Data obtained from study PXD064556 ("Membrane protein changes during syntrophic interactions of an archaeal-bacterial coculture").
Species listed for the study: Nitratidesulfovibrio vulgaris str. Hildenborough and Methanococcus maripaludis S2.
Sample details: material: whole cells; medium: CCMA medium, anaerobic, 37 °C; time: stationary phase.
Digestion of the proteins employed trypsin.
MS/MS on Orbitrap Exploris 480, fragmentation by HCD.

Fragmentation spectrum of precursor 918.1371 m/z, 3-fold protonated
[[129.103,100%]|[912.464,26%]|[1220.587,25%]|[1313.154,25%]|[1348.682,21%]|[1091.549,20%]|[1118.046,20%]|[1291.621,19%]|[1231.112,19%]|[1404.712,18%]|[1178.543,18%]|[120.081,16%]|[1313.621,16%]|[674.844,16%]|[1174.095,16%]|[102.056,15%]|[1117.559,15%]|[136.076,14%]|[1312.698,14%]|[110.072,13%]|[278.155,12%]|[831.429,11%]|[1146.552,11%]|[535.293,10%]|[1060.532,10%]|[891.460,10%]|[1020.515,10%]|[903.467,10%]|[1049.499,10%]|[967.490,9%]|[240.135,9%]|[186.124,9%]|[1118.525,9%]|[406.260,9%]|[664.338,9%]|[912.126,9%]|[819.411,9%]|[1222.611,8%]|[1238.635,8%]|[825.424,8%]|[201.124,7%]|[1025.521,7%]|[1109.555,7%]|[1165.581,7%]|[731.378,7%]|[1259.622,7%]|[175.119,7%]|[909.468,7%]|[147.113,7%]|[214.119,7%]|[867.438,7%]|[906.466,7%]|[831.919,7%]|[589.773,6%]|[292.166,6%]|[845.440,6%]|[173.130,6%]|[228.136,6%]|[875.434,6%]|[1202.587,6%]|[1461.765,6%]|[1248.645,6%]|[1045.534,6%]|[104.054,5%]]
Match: KYNLNADTEELIKEAENIEEKMK
Confidence in the match: 0.99
Mass error: +9.4 ppm
Intensity explained: 67%
Backbone bonds with an ion: 18 of 22
Protein: Conserved hypothetical archaeal protein (MMP0914, Q6LYS4)
Residues: 192-214
Organism: Methanococcus maripaludis
Measured neutral mass: 2751.389 Da
Assigned peaks:
mz,ion
102.056,imm. E
104.054,imm. M
129.103,y1-H2O
136.076,imm. Y
147.113,y1
228.136,internal NL
278.155,y2
292.166,b2
535.293,y4
589.773,b10^2+
664.338,y5
674.844,y11^2+
731.378,y12^2+
819.411,b7
831.429,b14^2+
875.434,y22^3+
891.460,y7
912.126,precursor-H2O^3+
912.464,precursor-NH3^3+
967.490,y16^2+
1020.515,y8
1049.499,b9
1060.532,y18^2+
1091.549,y9
1109.555,b19^2+
1117.559,y19^2+
1165.581,y20-NH3^2+
1174.095,y20^2+
1178.543,b10
1202.587,y10-H2O
1220.587,y10
1222.611,y21-NH3^2+
1231.112,y21^2+
1291.621,b11
1348.682,y11
1404.712,b12
1461.765,y12